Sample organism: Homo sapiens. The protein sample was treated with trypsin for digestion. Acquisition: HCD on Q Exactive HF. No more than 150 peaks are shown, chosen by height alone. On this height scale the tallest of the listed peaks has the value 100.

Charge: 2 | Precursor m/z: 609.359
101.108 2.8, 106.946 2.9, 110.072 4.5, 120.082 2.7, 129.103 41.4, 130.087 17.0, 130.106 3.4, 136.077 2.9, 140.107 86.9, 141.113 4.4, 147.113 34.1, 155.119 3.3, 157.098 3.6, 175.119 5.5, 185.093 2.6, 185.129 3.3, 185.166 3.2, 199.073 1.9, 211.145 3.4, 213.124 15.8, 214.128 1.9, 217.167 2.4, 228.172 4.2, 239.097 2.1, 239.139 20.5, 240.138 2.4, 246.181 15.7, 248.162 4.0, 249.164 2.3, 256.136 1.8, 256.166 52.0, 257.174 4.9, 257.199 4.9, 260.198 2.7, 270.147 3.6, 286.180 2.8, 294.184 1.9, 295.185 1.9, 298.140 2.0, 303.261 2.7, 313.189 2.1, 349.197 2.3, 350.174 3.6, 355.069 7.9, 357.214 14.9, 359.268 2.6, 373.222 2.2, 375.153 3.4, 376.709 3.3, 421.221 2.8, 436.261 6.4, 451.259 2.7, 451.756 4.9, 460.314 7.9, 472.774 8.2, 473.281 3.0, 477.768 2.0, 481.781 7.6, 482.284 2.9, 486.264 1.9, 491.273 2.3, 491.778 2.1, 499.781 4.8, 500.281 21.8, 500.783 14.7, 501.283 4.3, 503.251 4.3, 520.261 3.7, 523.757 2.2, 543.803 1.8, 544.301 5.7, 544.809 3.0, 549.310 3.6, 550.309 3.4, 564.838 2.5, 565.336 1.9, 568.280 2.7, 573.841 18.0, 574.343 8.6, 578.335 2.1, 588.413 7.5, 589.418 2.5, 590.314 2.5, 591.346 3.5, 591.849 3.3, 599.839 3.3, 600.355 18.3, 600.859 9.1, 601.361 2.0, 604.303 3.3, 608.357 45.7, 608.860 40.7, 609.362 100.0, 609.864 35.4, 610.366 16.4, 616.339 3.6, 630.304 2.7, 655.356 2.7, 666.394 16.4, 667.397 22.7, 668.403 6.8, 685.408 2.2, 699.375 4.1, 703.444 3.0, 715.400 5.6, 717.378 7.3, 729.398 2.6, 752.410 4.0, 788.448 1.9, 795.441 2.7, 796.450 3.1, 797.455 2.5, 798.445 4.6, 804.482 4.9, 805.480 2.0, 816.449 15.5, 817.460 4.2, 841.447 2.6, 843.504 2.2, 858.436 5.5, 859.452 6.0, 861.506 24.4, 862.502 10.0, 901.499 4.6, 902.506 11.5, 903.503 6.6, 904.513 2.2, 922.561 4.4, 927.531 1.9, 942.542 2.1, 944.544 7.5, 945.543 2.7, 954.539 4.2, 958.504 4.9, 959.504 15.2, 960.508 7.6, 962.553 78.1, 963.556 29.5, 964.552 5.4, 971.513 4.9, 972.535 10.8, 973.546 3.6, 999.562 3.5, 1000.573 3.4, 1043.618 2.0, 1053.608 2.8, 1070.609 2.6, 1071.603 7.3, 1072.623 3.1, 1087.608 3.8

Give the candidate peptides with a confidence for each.
AK(+56.03)TGTDKTLVK, 90%

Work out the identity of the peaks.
{"147.113": "y1", "246.181": "y2", "359.268": "y3", "460.314": "y4", "588.413": "y5", "703.444": "y6", "804.482": "y7", "861.506": "y8", "962.553": "y9", "481.781": "y9(2+)", "573.841": "y10(2+)", "256.166": "b2", "357.214": "b3", "630.304": "b6", "859.452": "b8", "972.535": "b9", "1071.603": "b10", "129.103": "y1-18", "130.087": "y1-17", "843.504": "y8-18", "944.544": "y9-18", "472.774": "y9-18(2+)", "564.838": "y10-18(2+)", "239.139": "b2-17", "841.447": "b8-18", "421.221": "b8-18(2+)", "477.768": "b9-18(2+)", "1053.608": "b10-18", "228.172": "a2", "1043.618": "a10", "600.355": "precursor-18(2+)", "609.362": "precursor(2+)", "375.153": "internal TGTD", "101.108": "K immonium", "130.106": "y1-18 13C", "482.284": "y9(2+) 13C", "565.336": "y10-18(2+) 13C", "574.343": "y10(2+) 13C", "589.418": "y5 13C", "600.859": "precursor-18(2+) 13C", "601.361": "precursor-18(2+) 13C2", "609.864": "precursor(2+) 13C", "610.366": "precursor(2+) 13C2", "805.480": "y7 13C", "862.502": "y8 13C", "945.543": "y9-18 13C", "963.556": "y9 13C", "964.552": "y9 13C2", "973.546": "b9 13C"}

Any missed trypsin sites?
1 in total, after K7.

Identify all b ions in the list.
b2, b3, b6, b8, b9 and b10.

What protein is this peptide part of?
Coactosin-like protein (COTL1, Q14019), residues 92 to 102.

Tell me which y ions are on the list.
y1, y2, y3, y4, y5, y6, y7, y8, y9 and y10.